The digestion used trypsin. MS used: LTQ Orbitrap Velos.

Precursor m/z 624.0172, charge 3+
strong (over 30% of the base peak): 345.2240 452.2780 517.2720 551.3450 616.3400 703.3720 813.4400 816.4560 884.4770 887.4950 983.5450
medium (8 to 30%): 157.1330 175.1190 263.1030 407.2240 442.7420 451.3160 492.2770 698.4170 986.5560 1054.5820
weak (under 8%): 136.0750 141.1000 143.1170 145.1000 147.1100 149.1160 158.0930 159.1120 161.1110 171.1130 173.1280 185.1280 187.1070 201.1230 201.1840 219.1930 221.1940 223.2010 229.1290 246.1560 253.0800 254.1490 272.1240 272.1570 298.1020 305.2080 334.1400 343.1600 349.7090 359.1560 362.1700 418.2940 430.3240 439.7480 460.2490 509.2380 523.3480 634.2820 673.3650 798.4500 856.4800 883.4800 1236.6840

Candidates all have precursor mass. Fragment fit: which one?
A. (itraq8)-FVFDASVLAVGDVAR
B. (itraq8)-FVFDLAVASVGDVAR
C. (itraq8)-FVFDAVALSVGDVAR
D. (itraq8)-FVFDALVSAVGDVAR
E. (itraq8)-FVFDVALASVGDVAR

Which one? C, (itraq8)-FVFDAVALSVGDVAR. Matches (b and y ions) = 12 for A, 11 for B, 17 for C, 12 for D and 13 for E.

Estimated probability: 99%
Assignments: 143.1170 (AV-CO internal); 157.1330 (AL-CO internal); 158.0930 (y1-NH3+); 159.1120 (SV-CO internal); 171.1130 (AV internal); 173.1280 (LS-CO internal); 175.1190 (y1+); 185.1280 (AL internal); 187.1070 (SV internal); 201.1230 (LS internal); 229.1290 (y2-NH3+); 246.1560 (y2+); 263.1030 (FD internal); 272.1240 (VGD internal); 334.1400 (FDA internal); 343.1600 (GDVA internal); 345.2240 (y3+); 359.1560 (SVGD internal); 362.1700 (VFD internal); 452.2780 (b1+); 460.2490 (y4+); 517.2720 (y5+); 523.3480 (a2+); 551.3450 (b2+); 616.3400 (y6+); 698.4170 (b3+); 703.3720 (y7+); 798.4500 (y8-H2O+); 813.4400 (b4+); 816.4560 (y8+); 856.4800 (a5+); 884.4770 (b5+); 887.4950 (y9+); 983.5450 (b6+); 986.5560 (y10+); 1054.5820 (b7+); 1236.6840 (b9-H2O+)